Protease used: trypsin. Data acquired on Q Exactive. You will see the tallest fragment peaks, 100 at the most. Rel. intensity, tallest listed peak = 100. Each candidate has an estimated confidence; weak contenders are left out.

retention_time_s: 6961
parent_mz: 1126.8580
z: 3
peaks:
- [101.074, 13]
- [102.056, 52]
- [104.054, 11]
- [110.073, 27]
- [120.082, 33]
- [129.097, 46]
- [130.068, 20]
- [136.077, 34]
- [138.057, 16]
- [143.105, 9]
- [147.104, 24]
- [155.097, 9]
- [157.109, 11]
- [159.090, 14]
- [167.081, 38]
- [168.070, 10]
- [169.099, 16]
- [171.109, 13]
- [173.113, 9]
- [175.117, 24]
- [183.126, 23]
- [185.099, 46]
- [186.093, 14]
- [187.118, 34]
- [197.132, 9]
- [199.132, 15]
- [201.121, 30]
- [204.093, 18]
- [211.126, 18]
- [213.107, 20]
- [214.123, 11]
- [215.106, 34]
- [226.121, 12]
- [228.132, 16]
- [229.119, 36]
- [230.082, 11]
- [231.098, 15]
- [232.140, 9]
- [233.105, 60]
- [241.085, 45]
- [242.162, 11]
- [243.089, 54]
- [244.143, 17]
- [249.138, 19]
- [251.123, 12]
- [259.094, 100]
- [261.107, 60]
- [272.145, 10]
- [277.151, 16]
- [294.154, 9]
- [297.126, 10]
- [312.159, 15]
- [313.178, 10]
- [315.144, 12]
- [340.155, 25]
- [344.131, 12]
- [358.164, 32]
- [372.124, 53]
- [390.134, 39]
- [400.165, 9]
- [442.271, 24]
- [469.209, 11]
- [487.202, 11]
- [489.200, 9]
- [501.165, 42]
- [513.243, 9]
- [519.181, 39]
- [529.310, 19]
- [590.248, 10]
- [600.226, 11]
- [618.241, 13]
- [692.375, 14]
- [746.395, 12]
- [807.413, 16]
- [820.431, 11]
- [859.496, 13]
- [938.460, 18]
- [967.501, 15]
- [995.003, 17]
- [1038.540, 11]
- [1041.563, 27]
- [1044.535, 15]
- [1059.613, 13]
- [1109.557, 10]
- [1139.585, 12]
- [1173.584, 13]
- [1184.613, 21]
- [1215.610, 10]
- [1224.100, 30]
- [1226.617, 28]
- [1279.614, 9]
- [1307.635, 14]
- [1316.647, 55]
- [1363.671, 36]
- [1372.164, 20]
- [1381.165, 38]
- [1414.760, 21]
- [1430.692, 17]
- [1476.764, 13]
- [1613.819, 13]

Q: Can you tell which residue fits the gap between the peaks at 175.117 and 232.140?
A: The gap comes to 57.023. The residue that fits is glycine (G), residue mass 57.021.

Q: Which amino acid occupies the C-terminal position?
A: The residue is arginine (R).

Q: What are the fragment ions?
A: {"a1": 102.056, "M immonium": 104.054, "H immonium": 110.073, "F immonium": 120.082, "Y immonium": 136.077, "y1-18": 157.109, "y3^2": 173.113, "y1": 175.117, "y2": 232.140, "internal EEV": 358.164, "b3-18": 372.124, "b3": 390.134, "y4": 442.271, "internal EEVE": 487.202, "internal MEEV": 489.200, "b4-18": 501.165, "internal IFDH": 513.243, "b4": 519.181, "y5": 529.310, "a5": 590.248, "b5-18": 600.226, "b5": 618.241, "y6": 692.375, "y14^2": 807.413, "y7": 820.431, "y16^2": 938.460, "y8": 967.501, "y17^2": 995.003, "y9": 1038.540, "y18^2": 1044.535, "y10": 1139.585, "y20^2": 1173.584, "y21-17^2": 1215.610, "y21^2": 1224.100, "y11": 1226.617, "y22-17^2": 1279.614, "y23-18^2": 1307.635, "y23^2": 1316.647, "y12": 1363.671, "y24-18^2": 1372.164, "y24^2": 1381.165, "y25^2": 1430.692, "y13": 1476.764, "y14": 1613.819}

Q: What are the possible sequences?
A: {"EMEEVEGQTEEVIFDHLHSTAFQYSPLGR": 0.98}

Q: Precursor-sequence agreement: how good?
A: Calculated m/z: 1126.8576; error: +0.3 ppm.

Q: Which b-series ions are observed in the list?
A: b3, b4 and b5.